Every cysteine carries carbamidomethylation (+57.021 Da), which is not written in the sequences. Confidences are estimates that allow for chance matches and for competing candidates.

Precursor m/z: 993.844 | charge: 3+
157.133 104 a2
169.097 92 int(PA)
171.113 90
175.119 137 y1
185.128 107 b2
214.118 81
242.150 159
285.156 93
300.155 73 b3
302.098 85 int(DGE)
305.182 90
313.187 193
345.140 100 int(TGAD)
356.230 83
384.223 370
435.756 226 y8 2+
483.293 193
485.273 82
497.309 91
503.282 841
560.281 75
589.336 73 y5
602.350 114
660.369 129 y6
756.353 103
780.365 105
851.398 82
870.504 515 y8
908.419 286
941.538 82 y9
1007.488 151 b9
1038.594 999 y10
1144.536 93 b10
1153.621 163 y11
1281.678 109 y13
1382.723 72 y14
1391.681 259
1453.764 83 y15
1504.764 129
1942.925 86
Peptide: IADGEFVQFHPTAIATGADPAPLATEALR (confidence 99%)
PTMs: none | Calculated mass: 2978.5138 Da | Intensity explained: 48% | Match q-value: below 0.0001 | Protein: L-aspartate oxidase (SPO3244, Q5LNG1) | Neutral mass: 2978.510 Da | Order taken from the database: I1-A2, G4-F9, P11-I14, G17-A18, P22-L23, T25-L28
Likely also present: AVAAAVLGDGNAVEFVPTTGK, charge 2, m/z 994.03; its peaks: 171.113 is b2; 242.150 is b3; 305.182 is y3; 313.187 is b4; 384.223 is b5; 483.293 is b6; 503.282 is y5; 602.350 is y6; 1391.681 is y14; 1504.764 is y15

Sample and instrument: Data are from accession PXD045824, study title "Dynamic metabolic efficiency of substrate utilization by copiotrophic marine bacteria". Species in the dataset: Alteromonas macleodii and Ruegeria pomeroyi DSS-3. Sample details: strain: DSS-3; material: cells; medium: glucose + acetate. Protease: trypsin. Which instrument? Orbitrap Fusion.